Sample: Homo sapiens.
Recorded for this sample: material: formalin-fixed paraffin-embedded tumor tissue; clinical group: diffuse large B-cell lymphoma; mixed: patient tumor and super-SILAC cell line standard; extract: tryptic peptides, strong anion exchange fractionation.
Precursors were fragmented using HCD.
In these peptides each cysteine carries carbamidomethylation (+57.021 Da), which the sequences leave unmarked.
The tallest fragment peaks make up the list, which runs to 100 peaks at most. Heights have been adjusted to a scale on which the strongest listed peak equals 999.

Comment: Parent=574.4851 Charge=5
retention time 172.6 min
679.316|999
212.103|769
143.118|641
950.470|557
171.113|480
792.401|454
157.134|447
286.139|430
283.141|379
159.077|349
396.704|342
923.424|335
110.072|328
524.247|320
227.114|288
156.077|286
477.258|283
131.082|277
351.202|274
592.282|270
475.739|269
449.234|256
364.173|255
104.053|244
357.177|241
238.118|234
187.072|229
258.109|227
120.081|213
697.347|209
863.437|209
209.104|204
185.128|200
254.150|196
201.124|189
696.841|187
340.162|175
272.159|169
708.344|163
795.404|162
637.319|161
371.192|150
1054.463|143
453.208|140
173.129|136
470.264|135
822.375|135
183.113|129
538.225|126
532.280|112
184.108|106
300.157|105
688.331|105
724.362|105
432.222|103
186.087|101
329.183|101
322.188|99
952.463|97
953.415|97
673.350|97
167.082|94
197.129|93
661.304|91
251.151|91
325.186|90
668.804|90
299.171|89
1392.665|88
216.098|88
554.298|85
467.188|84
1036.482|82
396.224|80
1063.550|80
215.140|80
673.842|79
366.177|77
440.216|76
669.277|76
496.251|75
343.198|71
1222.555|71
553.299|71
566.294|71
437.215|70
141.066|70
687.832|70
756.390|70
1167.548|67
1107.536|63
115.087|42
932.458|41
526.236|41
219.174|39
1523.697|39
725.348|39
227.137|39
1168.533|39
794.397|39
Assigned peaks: 156.077 = y1 | 227.114 = y2 | 364.173 = y3 | 477.258 = y4 | 592.282 = y5 | 679.316 = y6 | 340.162 = y6^2+ | 792.401 = y7 | 396.704 = y7^2+ | 863.437 = y8 | 432.222 = y8^2+ | 950.470 = y9 | 475.739 = y9^2+ | 673.350 = y13^2+ | 449.234 = y13^3+ | 171.113 = b2 | 286.139 = b3 | 357.177 = b4 | 470.264 = b5 | 756.390 = b8 | 1063.550 = b11 | 532.280 = b11^2+ | 1392.665 = b14 | 696.841 = b14^2+ | 209.104 = y2-H2O | 661.304 = y6-H2O | 932.458 = y9-H2O | 553.299 = b6-H2O | 687.832 = b14-H2O^2+ | 688.331 = b14-NH3^2+ | 143.118 = a2 | 329.183 = a4 | 131.082 = int(SA-CO) | 141.066 = int(SA-H2O) | 157.134 = int(AL-CO) | 159.077 = int(SA) | 173.129 = int(LS-CO) | 183.113 = int(LS-H2O) | 184.108 = int(PN-CO) | 185.128 = int(AL) | 186.087 = int(NA) | 187.072 = int(AD) | 197.129 = int(LT-H2O) | 201.124 = int(LS) | 212.103 = int(PN) | 215.140 = int(LT) | 216.098 = int(TN) | 251.151 = int(LH) | 254.150 = int(ALS-H2O) | 258.109 = int(ADA) | 272.159 = int(ALS) | 283.141 = int(PNA) | 299.171 = int(NAL) | 300.157 = int(DAL) | 322.188 = int(LHA) | 343.198 = int(ALSA) | 366.177 = int(DLH) | 371.192 = int(ADAL) | 396.224 = int(PNAL) | 437.215 = int(DLHA) | 453.208 = int(SDLH) | 467.188 = int(HVDD) | 554.298 = int(PNALSA) | 104.053 = M immonium | 110.072 = H immonium | 697.347 = b14^2+ 13C
Top hit: VADALTNAVAHVDDMPNALSALSDLHAH [99%]
Modified residues: none
Bonds covered: 17 of 27
Source protein: Hemoglobin subunit alpha (HBA1, P69905)
Measured neutral mass: 2867.389 Da